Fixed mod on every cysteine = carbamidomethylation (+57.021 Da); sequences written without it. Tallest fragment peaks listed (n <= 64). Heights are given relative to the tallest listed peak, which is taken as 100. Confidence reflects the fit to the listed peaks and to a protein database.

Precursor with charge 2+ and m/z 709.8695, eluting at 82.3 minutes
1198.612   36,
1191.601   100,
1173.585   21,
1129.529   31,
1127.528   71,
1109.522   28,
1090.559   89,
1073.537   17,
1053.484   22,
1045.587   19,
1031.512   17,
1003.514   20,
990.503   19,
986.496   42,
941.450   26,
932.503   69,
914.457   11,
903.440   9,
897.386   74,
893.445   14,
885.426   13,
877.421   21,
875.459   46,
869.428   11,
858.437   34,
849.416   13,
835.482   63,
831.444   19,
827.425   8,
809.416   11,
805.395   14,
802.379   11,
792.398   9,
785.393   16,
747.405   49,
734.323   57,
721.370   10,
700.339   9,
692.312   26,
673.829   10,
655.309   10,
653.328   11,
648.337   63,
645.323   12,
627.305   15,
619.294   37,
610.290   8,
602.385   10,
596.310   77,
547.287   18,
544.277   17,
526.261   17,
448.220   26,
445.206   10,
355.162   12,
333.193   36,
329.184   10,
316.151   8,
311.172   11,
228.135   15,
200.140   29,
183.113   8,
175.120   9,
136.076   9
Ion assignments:
200.14: a2+
228.14: b2+
311.17: b3-H2O+
316.15: internal TVD
329.18: b3+
333.19: y2+
445.21: internal TSQQ
448.22: y3+
526.26: b5-H2O+
544.28: b5+
547.29: y4+
596.31: y10++
648.34: y5+
655.31: b6-NH3+
747.41: y6+
858.44: y7-NH3+
875.46: y7+
986.50: y8-NH3+
1003.51: y8+
1073.54: y9-NH3+
1090.56: y9+
1173.59: y10-H2O+
1191.60: y10+
Possible peptides:
1. NLTSQQVTVDWK	firm, 99%
Mods: none; Formula: C62H99N17O21; Error: +3.0 ppm; Share of listed intensity explained: 46%; Backbone bonds with an ion: 9 of 11; Source protein: Uncharacterized protein (BN1205_063940, A0A125YNS9); Protein positions: 72-83; Observed mass: 1417.724 Da

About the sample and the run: The study covers Homo sapiens and Toxoplasma gondii RH. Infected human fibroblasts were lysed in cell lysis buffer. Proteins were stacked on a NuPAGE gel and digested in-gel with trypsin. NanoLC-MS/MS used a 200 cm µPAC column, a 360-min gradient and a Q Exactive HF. Sample conditions: strain: RH AP2XII-1 mAID / AP2XI-2 mAID; material: infected human foreskin fibroblast cells; genotype: AP2XII-1 and AP2XI-2 conditional double knockdown (auxin-inducible degron); treatment: indole-3-acetic acid (AP2 depletion); time: 48 h; medium: DMEM with 10% fetal bovine serum. Cleavage enzyme: trypsin. Spectra from Q Exactive HF.